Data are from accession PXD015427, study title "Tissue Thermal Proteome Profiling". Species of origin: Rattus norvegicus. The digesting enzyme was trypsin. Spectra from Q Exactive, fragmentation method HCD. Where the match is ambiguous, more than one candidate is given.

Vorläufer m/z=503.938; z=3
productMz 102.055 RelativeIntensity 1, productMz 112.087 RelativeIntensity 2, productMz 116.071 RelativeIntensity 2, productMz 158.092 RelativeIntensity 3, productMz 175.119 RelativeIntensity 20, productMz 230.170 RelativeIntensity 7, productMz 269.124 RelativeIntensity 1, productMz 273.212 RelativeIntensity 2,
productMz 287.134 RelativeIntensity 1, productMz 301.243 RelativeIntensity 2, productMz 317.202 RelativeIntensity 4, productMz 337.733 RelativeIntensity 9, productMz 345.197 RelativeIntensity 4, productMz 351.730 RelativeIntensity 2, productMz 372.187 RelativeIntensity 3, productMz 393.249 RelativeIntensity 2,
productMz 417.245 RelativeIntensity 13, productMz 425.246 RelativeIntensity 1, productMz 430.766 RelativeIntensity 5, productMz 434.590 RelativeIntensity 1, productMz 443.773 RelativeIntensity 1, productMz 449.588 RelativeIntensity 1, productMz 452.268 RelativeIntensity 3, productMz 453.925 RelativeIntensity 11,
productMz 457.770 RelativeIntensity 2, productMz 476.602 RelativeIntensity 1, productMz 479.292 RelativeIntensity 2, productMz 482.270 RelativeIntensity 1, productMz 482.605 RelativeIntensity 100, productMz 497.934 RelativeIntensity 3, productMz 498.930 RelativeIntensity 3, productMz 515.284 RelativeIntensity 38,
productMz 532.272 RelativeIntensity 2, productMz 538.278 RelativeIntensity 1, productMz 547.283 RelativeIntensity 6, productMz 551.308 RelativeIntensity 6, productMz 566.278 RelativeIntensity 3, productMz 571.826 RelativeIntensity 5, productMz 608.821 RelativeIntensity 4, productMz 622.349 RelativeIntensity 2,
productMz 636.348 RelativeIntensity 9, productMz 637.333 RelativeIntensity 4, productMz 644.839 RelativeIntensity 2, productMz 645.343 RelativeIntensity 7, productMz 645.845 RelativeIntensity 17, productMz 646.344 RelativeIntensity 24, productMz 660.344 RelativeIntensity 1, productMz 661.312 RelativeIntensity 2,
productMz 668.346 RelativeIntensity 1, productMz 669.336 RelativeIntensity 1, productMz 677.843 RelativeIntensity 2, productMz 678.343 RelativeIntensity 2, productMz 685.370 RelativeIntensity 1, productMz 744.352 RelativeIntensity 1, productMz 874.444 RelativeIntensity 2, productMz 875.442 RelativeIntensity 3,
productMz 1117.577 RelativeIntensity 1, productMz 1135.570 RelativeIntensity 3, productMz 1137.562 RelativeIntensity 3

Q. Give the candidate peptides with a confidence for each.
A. [+229.1629]-DK[+229.1629]M[+15.9949]EDIER
Est. probability: 0.99

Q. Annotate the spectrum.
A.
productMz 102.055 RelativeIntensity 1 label imm. E, productMz 112.087 RelativeIntensity 2 label imm. R-NH3, productMz 116.071 RelativeIntensity 2 label none, productMz 158.092 RelativeIntensity 3 label y1-NH3, productMz 175.119 RelativeIntensity 20 label y1, productMz 230.170 RelativeIntensity 7 label tag ion, productMz 269.124 RelativeIntensity 1 label none, productMz 273.212 RelativeIntensity 2 label none,
productMz 287.134 RelativeIntensity 1 label y2-NH3, productMz 301.243 RelativeIntensity 2 label none, productMz 317.202 RelativeIntensity 4 label a1, productMz 337.733 RelativeIntensity 9 label none, productMz 345.197 RelativeIntensity 4 label b1, productMz 351.730 RelativeIntensity 2 label b2++, productMz 372.187 RelativeIntensity 3 label none, productMz 393.249 RelativeIntensity 2 label none,
productMz 417.245 RelativeIntensity 13 label y3, productMz 425.246 RelativeIntensity 1 label b3++, productMz 430.766 RelativeIntensity 5 label none, productMz 434.590 RelativeIntensity 1 label none, productMz 443.773 RelativeIntensity 1 label none, productMz 449.588 RelativeIntensity 1 label none, productMz 452.268 RelativeIntensity 3 label none, productMz 453.925 RelativeIntensity 11 label none,
productMz 457.770 RelativeIntensity 2 label none, productMz 476.602 RelativeIntensity 1 label none, productMz 479.292 RelativeIntensity 2 label none, productMz 482.270 RelativeIntensity 1 label none, productMz 482.605 RelativeIntensity 100 label prec-CH4SO+++, productMz 497.934 RelativeIntensity 3 label prec-H2O+++, productMz 498.930 RelativeIntensity 3 label none, productMz 515.284 RelativeIntensity 38 label none,
productMz 532.272 RelativeIntensity 2 label y4, productMz 538.278 RelativeIntensity 1 label b5-H2O++, productMz 547.283 RelativeIntensity 6 label b5++, productMz 551.308 RelativeIntensity 6 label none, productMz 566.278 RelativeIntensity 3 label none, productMz 571.826 RelativeIntensity 5 label none, productMz 608.821 RelativeIntensity 4 label none, productMz 622.349 RelativeIntensity 2 label none,
productMz 636.348 RelativeIntensity 9 label none, productMz 637.333 RelativeIntensity 4 label none, productMz 644.839 RelativeIntensity 2 label none, productMz 645.343 RelativeIntensity 7 label none, productMz 645.845 RelativeIntensity 17 label none, productMz 646.344 RelativeIntensity 24 label none, productMz 660.344 RelativeIntensity 1 label none, productMz 661.312 RelativeIntensity 2 label y5,
productMz 668.346 RelativeIntensity 1 label b7++, productMz 669.336 RelativeIntensity 1 label none, productMz 677.843 RelativeIntensity 2 label none, productMz 678.343 RelativeIntensity 2 label none, productMz 685.370 RelativeIntensity 1 label none, productMz 744.352 RelativeIntensity 1 label y6-CH4SO, productMz 874.444 RelativeIntensity 2 label none, productMz 875.442 RelativeIntensity 3 label none,
productMz 1117.577 RelativeIntensity 1 label none, productMz 1135.570 RelativeIntensity 3 label none, productMz 1137.562 RelativeIntensity 3 label none

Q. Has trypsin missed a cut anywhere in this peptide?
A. The missed-cleavage count is 1, with no cut after K2.

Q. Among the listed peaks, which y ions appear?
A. y1, y3, y4 and y5.